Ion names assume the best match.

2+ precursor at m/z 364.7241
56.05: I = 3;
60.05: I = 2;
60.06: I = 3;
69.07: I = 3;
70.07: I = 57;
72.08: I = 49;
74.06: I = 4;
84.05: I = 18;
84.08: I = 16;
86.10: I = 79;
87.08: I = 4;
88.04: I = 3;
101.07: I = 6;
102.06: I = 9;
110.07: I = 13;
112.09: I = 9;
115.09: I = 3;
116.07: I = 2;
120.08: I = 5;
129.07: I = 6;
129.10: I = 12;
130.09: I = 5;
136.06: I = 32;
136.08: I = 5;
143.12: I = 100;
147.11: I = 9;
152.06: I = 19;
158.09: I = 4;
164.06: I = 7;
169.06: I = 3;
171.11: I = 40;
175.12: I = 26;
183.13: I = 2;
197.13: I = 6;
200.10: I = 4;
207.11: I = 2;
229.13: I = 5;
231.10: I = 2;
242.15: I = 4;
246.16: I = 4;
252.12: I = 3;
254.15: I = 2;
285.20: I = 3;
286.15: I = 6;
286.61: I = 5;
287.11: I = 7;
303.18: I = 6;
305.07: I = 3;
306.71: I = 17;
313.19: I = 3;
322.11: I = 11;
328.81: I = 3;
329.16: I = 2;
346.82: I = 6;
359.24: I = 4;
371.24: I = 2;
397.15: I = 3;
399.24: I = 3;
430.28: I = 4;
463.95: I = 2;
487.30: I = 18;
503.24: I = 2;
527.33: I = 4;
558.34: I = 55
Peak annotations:
- y1, 175.12
- y2, 246.16
- y3, 359.24
- y4, 430.28
- y5, 487.30
- y6, 558.34
- b2, 171.11
- b3, 242.15
- y1-17, 158.09
- y2-17, 229.13
- a2, 143.12
- internal-AG-28, 101.07
- internal-AG, 129.07
- internal-AGA, 200.10
- internal-AGAI, 313.19
- imm. V, 72.08
- imm. L/I, 86.10
- imm. R-17, 112.09
Hits:
1. AVAGAIAR (98%)
Mods: none
Formula: C31H57N11O9
Calculated monoisotopic mass: 727.4341 Da
Precursor error: -0.6 ppm
Organism: Homo sapiens

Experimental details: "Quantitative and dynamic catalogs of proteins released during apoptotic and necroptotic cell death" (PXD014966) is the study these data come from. The sample under study is from Homo sapiens. Experimental condition: treatment: vehicle (DMSO); time: 7 h; method: label-free. The proteins had been digested by trypsin. Precursors were fragmented using HCD.